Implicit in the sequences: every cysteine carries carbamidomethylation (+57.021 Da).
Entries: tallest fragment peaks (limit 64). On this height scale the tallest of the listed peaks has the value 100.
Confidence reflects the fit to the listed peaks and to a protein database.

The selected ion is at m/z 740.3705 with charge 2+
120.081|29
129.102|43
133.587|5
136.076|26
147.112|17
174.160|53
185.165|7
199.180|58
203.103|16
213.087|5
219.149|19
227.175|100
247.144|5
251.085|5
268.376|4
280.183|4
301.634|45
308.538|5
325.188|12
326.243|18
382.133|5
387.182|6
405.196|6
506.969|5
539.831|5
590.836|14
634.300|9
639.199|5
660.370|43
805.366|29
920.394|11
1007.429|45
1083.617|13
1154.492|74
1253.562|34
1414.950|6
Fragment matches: 227.175 -> b2, 1154.492 -> y10, 199.180 -> a2, 1007.429 -> y9, 129.102 -> y1-H2O, 1253.562 -> y11, 805.366 -> y7, 120.081 -> F immonium, 219.149 -> internal VF-CO, 326.243 -> b3, 147.112 -> y1, 920.394 -> y8, 634.300 -> y5, 387.182 -> y3-H2O, 405.196 -> y3, 247.144 -> internal VF
Proposed sequence: LLVFSDGNTQEEK [99%]
Modified residues: none; Elemental formula: C64H102N16O24; Precursor mass error: +0.8 ppm; Share of listed intensity explained: 64%; Bond coverage: 8 of 12; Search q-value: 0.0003; Measured neutral mass: 1478.726 Da; Stretches of unproven order: G7-N8, T9-Q10

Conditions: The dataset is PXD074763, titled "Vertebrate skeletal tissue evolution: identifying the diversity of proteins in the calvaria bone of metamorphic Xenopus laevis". The origin of the sample is Xenopus laevis. Conditions of this sample: material: calvaria bone (frontoparietal); time: stage NF60 (metamorphic tadpole). Enzyme used for proteolysis: trypsin. What were the spectra measured on? Q Exactive HF-X. Fragment m/z values are singly charged equivalents where a charge could be assigned, and as recorded otherwise.